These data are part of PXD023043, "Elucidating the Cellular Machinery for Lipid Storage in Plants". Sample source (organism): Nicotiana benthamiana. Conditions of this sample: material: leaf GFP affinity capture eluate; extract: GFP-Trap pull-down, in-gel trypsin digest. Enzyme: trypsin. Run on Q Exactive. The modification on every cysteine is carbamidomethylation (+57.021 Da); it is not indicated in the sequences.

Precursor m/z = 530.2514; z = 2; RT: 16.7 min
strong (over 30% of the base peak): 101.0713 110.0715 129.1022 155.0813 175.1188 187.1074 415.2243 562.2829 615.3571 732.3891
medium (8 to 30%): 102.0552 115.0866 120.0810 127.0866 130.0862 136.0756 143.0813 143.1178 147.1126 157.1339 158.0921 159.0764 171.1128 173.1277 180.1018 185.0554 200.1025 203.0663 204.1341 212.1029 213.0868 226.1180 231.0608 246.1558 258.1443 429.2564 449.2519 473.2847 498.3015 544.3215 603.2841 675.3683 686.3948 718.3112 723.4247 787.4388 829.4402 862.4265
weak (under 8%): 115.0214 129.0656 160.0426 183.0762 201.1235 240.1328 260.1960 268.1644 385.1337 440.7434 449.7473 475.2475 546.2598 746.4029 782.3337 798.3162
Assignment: DDPGLSAQEK
ID confidence: 0.99
PTMs: none | Formula: C43H70N12O19 | Calculated monoisotopic mass: 1058.4880 Da | Precursor mass error: +0.2 ppm | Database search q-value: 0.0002 | Observed mass: 1058.488 Da | Residues whose order the peaks leave open: A7-E9
Ion assignments: 147.1126: y1; 475.2475: y4; 562.2829: y5; 675.3683: y6; 732.3891: y7; 829.4402: y8; 415.2243: y8++; 231.0608: b2; 385.1337: b4; 129.1022: y1-H2O; 130.0862: y1-NH3; 258.1443: y2-H2O; 203.0663: a2; 268.1644: int. PGL; 101.0713: Q immonium; 102.0552: E immonium